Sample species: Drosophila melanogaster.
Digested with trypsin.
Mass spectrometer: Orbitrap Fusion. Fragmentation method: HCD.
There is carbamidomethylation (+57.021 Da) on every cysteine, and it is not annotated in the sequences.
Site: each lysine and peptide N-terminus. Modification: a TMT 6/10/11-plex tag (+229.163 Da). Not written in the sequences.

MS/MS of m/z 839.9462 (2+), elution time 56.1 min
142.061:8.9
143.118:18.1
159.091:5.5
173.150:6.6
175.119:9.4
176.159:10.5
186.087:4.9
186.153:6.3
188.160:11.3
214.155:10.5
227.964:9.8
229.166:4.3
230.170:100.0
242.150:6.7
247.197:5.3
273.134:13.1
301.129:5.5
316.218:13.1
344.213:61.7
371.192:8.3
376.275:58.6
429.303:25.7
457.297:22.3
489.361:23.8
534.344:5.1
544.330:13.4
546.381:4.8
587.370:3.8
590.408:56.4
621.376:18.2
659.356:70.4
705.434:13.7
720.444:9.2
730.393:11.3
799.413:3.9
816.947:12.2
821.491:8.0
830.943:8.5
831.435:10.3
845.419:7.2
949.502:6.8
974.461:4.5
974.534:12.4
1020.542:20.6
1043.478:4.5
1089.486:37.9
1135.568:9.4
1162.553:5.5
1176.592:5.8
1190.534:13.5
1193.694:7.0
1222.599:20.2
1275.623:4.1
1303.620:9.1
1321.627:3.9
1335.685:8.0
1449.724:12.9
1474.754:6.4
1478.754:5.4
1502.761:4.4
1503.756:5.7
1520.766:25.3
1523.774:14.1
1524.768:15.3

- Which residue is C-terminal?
  K, that is, lysine.

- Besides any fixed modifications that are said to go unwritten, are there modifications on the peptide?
  Yes, this peptide has formylation on S6.

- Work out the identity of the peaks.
  cleaved tag	230.170
a1	316.218
b1	344.213
y1	376.275
a2	429.303
b2	457.297
y2	489.361
b3	544.330
y3	590.408
b4	659.356
y4	705.434
b5	730.393
precursor-H2O²⁺	830.943
precursor-NH3²⁺	831.435
b6	845.419
y6	949.502
b7	974.461
y7	1020.542
b8	1089.486
y8	1135.568
b9	1190.534
y9	1222.599
a10	1275.623
b10	1303.620
y10	1335.685

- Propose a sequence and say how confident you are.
  NLSDAS(fo)EDTLK (prob. 90%)

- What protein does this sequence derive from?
  Troponin I (wupA-RA, E4NKM1), residues 83 to 93; number of other genes with the same peptide: 1.

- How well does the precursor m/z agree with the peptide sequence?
  The error is -2.9 ppm relative to the theoretical m/z of 839.9486.

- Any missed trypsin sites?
  None present.

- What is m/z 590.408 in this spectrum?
  The peak at m/z 590.408 is assigned to y3, which represents the last 3 residues (TLK), charge 1+.